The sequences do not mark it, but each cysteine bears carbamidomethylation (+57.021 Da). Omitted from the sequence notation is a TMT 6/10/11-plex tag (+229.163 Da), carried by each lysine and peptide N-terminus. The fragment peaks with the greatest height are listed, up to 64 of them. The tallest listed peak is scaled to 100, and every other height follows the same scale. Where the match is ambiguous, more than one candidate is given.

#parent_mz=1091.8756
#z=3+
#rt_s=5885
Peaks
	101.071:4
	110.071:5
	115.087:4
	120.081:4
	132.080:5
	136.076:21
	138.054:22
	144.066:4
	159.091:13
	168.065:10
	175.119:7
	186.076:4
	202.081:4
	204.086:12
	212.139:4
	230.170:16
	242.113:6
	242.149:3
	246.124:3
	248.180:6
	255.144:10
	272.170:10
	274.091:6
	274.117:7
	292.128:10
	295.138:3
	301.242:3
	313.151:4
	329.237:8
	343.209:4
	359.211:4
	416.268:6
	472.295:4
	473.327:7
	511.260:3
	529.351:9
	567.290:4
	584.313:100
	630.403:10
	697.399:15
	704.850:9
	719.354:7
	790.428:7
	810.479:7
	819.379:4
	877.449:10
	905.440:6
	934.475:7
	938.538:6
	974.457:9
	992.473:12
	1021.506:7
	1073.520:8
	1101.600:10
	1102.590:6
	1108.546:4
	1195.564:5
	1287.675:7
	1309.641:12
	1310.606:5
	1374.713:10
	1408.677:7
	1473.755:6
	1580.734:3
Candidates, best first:
* VSITCSGSSSNVGNGYVSWYQLIPGSAPR picked at isotope +1, 0.90
Mods: only the fixed ones
Explained intensity: 66%
Observed mass: 3272.605 Da (M+1 peak)
Order not shown by the fragments: N11-V12, G13-Y16, P24-S26
Peak annotations: 584.313 [y6]; 136.076 [imm Y]; 230.170 [whole tag]; 697.399 [y7]; 159.091 [imm W]; 292.128 [internal YQ]; 255.144 [y2-NH3]; 630.403 [b4]; 1101.600 [y10]; 1374.713 [y12]; 272.170 [y2]; 877.449 [b6]; 529.351 [b3]; 329.237 [b1]; 274.117 [internal SW]; 1021.506 [b8]; 1408.677 [b12]; 934.475 [b7]; 810.479 [y8]; 175.119 [y1]; 790.428 [b5]; 1287.675 [y11]; 242.113 [internal PGS]; 1473.755 [y13]; 416.268 [b2]; 938.538 [y9]; 1195.564 [b10]; 343.209 [y3]; 1108.546 [b9]; 567.290 [y6-NH3]; 101.071 [imm Q]; 202.081 [internal SN]; 313.151 [internal PGSA]; 246.124 [internal SW-CO]; 301.242 [a1]; 242.149 [internal QL]

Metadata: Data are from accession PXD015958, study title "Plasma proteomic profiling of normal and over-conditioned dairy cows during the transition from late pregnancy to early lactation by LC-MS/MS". The sample derives from Bos taurus. Sample conditions: strain: Holstein; material: blood plasma. Proteins were proteolysed with trypsin. Instrument for these spectra: Q Exactive Plus.